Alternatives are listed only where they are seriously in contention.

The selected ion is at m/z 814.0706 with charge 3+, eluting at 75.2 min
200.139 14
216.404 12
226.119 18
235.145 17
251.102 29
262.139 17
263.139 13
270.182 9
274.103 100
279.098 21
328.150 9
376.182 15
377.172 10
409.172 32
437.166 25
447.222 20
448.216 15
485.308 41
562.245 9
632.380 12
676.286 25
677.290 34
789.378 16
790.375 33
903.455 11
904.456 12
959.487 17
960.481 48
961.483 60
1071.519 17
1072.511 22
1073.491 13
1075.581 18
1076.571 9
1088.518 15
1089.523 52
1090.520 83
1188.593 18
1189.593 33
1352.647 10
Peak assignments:
m/z 485.308: y4+
m/z 632.380: y5+
m/z 1075.581: y9+
m/z 200.139: b2+
Proposed peptides:
1) AKLEAMSDEDFKSENIFPQIK | tentative

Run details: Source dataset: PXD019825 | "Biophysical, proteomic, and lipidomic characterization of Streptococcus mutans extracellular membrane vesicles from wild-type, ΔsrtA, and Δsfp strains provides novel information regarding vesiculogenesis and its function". The sample derives from Streptococcus mutans serotype C. The sample: material: cytoplasmic membrane; medium: Terleckyj defined medium; genotype: wild type. Digestion of the proteins employed trypsin. The data come from Q Exactive HF.